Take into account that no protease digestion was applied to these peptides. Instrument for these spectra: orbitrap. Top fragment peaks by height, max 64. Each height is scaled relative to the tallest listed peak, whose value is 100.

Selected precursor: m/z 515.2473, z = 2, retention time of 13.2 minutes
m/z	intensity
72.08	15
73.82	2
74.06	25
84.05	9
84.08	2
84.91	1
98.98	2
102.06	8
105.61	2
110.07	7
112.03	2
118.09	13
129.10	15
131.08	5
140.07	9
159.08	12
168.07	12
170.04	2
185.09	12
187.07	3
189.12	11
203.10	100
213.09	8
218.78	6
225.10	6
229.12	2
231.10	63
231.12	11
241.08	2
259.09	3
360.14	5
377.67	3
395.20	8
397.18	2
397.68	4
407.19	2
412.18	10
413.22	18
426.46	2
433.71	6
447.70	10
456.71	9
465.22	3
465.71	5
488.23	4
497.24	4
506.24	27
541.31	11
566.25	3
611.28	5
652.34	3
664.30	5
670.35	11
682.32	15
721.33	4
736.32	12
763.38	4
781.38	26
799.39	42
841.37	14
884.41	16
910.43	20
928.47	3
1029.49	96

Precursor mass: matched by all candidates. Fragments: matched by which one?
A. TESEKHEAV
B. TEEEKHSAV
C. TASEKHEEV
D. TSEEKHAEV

Option B.

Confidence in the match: secure, 99%
Peak annotations:
- y1, 118.09
- y2, 189.12
- y4, 413.22
- y5, 541.31
- y6, 670.35
- y7, 799.39
- b2, 231.10
- b3, 360.14
- b6(2+), 377.67
- b7, 841.37
- b8(2+), 456.71
- y4-18, 395.20
- y6-18, 652.34
- y7-18, 781.38
- y8-18, 910.43
- b2-18, 213.09
- b6-18, 736.32
- b7-18(2+), 412.18
- b8-18(2+), 447.70
- a1, 74.06
- a2, 203.10
- precursor-18(2+), 506.24
- precursor, 1029.49
- int. SA-28, 131.08
- int. SA, 159.08
- int. HS, 225.10
- int. EE-18, 241.08
- int. EE, 259.09
- immonium V, 72.08
- immonium E-18, 84.05
- immonium K-17, 84.08
- immonium E, 102.06
- immonium H, 110.07